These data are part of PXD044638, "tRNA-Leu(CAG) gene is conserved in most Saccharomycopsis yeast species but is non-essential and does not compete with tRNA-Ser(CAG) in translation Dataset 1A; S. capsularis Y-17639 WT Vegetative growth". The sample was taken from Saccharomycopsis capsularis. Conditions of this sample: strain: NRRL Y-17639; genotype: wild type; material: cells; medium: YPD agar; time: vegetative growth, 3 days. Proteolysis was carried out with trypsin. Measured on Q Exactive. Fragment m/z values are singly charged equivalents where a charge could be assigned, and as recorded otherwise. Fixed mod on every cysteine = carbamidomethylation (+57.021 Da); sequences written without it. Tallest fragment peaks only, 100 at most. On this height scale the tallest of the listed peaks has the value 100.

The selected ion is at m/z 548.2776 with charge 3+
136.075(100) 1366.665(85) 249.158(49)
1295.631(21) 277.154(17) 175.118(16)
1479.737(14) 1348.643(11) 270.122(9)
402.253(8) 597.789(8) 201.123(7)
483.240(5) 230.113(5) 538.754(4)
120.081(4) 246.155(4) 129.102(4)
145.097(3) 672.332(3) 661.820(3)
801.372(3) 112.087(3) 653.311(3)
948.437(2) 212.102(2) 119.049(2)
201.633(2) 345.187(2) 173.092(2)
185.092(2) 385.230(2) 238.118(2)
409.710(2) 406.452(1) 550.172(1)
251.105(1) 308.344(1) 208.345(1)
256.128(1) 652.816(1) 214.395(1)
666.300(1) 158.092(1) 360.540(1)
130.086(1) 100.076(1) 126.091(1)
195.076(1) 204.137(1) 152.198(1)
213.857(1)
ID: YLATTQFEATDARR
Est. probability: 99%
Modifications: none; Share of listed intensity explained: 87%; Bonds covered: 9 of 13; Neutral mass: 1641.811 Da; Residues whose order the peaks leave open: T5-Q6, A9-D11, A12-R13
What each peak is: 136.075 (immonium Y), 1366.665 (y12), 249.158 (a2), 1295.631 (y11), 277.154 (b2), 175.118 (y1), 1479.737 (y13), 1348.643 (y12-H2O), 402.253 (y3), 597.789 (y10 2+), 483.240 (y8 2+), 230.113 (internal TQ), 538.754 (y9-NH3 2+), 120.081 (immonium F), 145.097 (internal AT-CO), 672.332 (y6-NH3), 801.372 (y7-NH3), 112.087 (immonium R-NH3), 948.437 (y8-NH3), 212.102 (internal TQ-H2O), 201.633 (y3 2+), 345.187 (y6 2+), 173.092 (internal AT), 385.230 (y3-NH3), 409.710 (y7 2+), 158.092 (y1-NH3)